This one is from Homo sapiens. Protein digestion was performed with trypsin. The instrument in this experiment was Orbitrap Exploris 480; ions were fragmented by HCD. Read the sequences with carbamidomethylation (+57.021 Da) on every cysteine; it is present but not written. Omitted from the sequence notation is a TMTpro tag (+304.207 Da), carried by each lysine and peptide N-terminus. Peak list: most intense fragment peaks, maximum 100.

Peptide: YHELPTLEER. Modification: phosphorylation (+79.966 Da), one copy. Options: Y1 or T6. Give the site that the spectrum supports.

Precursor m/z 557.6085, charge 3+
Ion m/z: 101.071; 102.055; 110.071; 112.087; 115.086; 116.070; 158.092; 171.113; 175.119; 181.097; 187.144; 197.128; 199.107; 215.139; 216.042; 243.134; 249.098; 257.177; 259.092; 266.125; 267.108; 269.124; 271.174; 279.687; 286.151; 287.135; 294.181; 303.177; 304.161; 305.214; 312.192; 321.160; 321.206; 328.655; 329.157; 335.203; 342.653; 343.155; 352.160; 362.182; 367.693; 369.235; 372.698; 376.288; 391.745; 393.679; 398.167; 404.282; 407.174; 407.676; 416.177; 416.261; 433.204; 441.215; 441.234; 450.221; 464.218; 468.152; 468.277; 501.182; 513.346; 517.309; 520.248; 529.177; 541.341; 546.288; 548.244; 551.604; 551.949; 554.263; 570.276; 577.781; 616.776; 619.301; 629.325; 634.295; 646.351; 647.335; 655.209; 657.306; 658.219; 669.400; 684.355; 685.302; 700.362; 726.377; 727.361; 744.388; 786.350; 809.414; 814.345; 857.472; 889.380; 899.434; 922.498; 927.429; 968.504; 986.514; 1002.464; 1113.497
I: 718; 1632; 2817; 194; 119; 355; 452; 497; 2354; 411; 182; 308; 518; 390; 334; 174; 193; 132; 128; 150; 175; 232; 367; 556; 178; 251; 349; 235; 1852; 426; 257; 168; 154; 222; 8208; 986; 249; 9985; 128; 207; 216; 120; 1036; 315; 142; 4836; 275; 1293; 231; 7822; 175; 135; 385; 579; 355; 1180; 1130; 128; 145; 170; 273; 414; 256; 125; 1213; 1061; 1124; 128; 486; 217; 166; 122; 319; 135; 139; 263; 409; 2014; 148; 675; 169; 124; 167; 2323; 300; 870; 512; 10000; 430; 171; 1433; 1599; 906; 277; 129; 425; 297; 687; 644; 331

Putting the modification on Y1 matches b2 2+ at 343.155, b3 2+ at 407.676 and y6 at 744.388; putting it on T6 does not. Localized to Y1: Y[Phospho]HELPTLEER.

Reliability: 0.99
Fragment matches: 744.388 (y6), 343.155 (b2 2+), 407.676 (b3 2+), 110.071 (immonium H), 175.119 (y1), 685.302 (b2), 647.335 (y5), 304.161 (y2), 102.055 (immonium E), 857.472 (y7), 814.345 (b3), 464.218 (b4 2+), 548.244 (b1), 546.288 (y4), 372.698 (y6 2+), 726.377 (y6-H2O), 986.514 (y8), 657.306 (a2), 199.107 (int PT), 727.361 (y6-NH3), 171.113 (int PT-CO), 158.092 (y1-NH3), 786.350 (a3), 305.214 (intact tag), 927.429 (b4), 181.097 (int PT-H2O), 215.139 (int TL), 433.204 (y3), 441.234 (int ELPT), 294.181 (int LPT-H2O), 216.042 (immonium Y(ph)), 197.128 (int TL-H2O), 968.504 (y8-H2O), 899.434 (a4), 312.192 (int LPT), 520.248 (a1), 287.135 (y2-NH3), 554.263 (b6-H2O 2+), 112.087 (immonium R-NH3), 249.098 (int HE-H2O), 187.144 (int TL-CO), 286.151 (y2-H2O), 416.177 (y3-NH3), 267.108 (int HE), 243.134 (int EL), 570.276 (int PTLEE), 629.325 (y5-H2O), 551.604 (p-H2O 3+), 259.092 (int EE)